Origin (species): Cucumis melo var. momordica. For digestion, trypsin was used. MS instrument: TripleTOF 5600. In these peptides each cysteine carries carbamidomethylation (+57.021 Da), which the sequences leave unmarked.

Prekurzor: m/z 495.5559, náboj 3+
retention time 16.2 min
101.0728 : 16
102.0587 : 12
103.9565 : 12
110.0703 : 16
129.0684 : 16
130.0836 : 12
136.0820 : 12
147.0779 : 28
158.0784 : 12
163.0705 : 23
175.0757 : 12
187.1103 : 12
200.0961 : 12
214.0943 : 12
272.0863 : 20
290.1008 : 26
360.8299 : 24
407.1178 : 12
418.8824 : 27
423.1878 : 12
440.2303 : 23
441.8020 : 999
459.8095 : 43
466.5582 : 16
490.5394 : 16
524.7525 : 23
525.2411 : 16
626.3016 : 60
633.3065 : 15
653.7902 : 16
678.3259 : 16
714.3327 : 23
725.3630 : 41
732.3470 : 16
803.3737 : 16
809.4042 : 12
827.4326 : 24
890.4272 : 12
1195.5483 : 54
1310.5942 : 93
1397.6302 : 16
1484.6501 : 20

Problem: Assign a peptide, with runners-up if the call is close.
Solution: SSDFGEHVGEHAGR
ID confidence: 99%

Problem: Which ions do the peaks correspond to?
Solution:
y(12)	1310.5942
y(6)	626.3016
y(11)	1195.5483
y(7)	725.3630
a(2)	147.0779
b(3)	290.1008
y(4)	440.2303
y(10)++	524.7525
b(3)-H2O	272.0863
prec	1484.6501
imm H	110.0703
y(13)	1397.6302